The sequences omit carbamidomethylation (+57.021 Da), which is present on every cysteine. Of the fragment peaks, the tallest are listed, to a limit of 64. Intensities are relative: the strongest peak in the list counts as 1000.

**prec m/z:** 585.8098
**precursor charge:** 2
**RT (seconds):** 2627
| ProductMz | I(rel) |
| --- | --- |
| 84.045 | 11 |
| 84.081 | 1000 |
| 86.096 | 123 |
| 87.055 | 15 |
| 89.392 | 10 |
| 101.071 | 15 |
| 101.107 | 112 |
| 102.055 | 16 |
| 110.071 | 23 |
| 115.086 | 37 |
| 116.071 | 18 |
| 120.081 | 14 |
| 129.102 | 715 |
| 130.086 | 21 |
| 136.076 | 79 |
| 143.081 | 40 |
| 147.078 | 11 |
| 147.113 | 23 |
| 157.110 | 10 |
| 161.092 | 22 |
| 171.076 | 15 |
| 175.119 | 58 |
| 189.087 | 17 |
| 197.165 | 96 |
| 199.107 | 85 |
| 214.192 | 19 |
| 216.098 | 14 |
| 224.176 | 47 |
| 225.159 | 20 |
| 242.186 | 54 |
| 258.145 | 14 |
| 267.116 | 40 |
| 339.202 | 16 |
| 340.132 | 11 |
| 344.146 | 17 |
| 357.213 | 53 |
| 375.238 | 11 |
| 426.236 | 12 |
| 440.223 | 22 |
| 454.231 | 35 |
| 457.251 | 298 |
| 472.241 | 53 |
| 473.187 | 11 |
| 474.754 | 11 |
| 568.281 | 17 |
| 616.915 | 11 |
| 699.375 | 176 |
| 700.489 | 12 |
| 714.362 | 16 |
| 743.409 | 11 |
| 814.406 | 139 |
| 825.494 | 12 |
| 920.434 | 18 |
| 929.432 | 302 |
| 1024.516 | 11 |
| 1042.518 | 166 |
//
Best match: KLDDLEPNAR
Confidence: high
Modified residues: none; Elemental formula: C49H83N15O18; Calculated mass: 1169.6041 Da; Error: +0.9 ppm; Share of listed intensity explained: 67%; Bonds covered: 6 of 9; Measured neutral mass: 1169.605 Da; Residues whose order the peaks leave open: L5-E6, P7-A9
Matched peaks:
84.045 imm(E-18)
84.081 imm(K-17)
86.096 imm(L/I)
87.055 imm(N)
101.107 a1
102.055 imm(E)
157.110 y1-18
175.119 y1
214.192 a2
224.176 b2-18
225.159 b2-17
242.186 b2
339.202 b3-18
344.146 internal LDD
357.213 b3
440.223 y4-17
454.231 b4-18
457.251 y4
472.241 b4
473.187 internal DDLE
568.281 y5-18
699.375 y6
714.362 b6
814.406 y7
929.432 y8
1024.516 y9-18
1042.518 y9

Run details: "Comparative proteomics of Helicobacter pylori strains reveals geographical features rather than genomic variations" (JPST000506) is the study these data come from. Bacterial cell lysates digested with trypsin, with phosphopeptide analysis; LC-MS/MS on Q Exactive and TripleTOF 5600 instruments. Sample details: organism: Helicobacter pylori. Digestion: trypsin.